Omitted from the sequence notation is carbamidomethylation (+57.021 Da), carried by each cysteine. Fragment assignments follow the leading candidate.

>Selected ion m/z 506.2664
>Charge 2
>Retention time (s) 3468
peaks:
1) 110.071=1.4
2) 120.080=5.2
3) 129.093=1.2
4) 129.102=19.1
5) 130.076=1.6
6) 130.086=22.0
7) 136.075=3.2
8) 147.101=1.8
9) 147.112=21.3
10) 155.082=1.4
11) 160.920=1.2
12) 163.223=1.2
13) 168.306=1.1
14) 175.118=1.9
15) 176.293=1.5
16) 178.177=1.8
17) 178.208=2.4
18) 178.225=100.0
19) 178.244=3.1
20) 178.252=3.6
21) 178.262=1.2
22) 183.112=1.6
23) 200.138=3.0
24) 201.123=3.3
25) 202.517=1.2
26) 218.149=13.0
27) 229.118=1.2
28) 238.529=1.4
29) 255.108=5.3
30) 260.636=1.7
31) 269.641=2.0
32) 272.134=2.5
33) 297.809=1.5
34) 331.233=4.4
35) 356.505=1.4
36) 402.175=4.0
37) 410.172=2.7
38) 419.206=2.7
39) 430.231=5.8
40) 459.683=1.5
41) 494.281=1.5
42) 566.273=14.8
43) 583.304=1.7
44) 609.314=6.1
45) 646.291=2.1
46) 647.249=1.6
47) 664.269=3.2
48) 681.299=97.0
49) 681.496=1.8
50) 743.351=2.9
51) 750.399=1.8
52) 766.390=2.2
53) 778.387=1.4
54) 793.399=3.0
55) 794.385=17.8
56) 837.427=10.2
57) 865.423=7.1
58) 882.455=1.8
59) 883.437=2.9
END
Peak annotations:
mz,ion
147.112,y1 +K
218.149,y2 +A
331.233,y3 +I
272.134,b2 +DR
419.206,b3 +F
566.273,b4 +F
681.299,b5 +D
794.385,b6 +I
865.423,b7 +A
129.102,y1-H2O
130.086,y1-NH3
200.138,y2-H2O
201.123,y2-NH3
255.108,b2-NH3
402.175,b3-NH3
664.269,b5-NH3
766.390,a6
837.427,a7
229.118,int(DI)
410.172,int(FFD)
120.080,imm F
Peptide matches:
  DRFFDIAK: 0.99
Monoisotopic mass: 1010.5185 Da | Mass error: -0.3 ppm | Bonds covered: 6 of 7 | Precursor neutral mass: 1010.518 Da | Order taken from the database: D1-R2

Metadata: Origin (species): Arabidopsis thaliana. The sample: strain: Col-0; method: IP-MS, 140 min gradient, Orbitrap. Cleaved with trypsin. For these spectra the fragmentation method was HCD.